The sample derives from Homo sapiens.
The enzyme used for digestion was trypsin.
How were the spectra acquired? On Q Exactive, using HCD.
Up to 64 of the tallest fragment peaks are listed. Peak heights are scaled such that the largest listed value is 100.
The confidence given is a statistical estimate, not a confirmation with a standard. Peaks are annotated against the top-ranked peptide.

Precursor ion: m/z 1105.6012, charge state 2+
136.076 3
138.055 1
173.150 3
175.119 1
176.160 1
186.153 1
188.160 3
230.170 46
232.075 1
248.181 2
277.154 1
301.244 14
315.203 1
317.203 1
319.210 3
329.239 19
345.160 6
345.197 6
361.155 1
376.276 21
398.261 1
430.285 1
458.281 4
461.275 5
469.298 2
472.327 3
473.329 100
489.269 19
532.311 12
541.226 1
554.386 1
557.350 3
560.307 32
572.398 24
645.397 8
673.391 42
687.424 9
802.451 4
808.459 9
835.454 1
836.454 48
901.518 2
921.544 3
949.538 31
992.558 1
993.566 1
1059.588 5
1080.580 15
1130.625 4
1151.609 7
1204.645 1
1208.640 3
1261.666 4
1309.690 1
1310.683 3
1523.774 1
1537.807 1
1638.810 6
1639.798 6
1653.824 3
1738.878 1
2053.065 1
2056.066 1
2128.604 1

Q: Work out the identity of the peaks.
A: y1 376.276, y2 473.329, y3 572.398, y4 687.424, y5 802.451, y6 901.518, y8 1059.588, y9 1130.625, y10 1261.666, y12 1537.807, b1 329.239, b2 489.269, b3 560.307, b4 673.391, b5 836.454, b6 949.538, b7 1080.580, b8 1151.609, b9 1208.640, b10 1309.690, b12 1523.774, b13 1638.810, y3-H2O 554.386, a1 301.244, a2 461.275, a3 532.311, a4 645.397, a5 808.459, a6 921.544, C(+57.02)A internal 232.075, LY internal 277.154, C(+57.02)AL internal 345.160, MAGT internal 361.155, immonium Y 136.076, whole tag 230.170

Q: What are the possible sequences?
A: (+229.16)-VC(+57.02)ALYIMAGTVDDVPK(+229.16) 0.99

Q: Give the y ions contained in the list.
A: y1, y2, y3, y4, y5, y6, y8, y9, y10 and y12.

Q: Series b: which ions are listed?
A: b1, b2, b3, b4, b5, b6, b7, b8, b9, b10, b12 and b13.

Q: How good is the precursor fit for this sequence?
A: Referenced to the computed m/z of 1105.6019, the error is -0.6 ppm.

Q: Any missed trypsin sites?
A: No, none.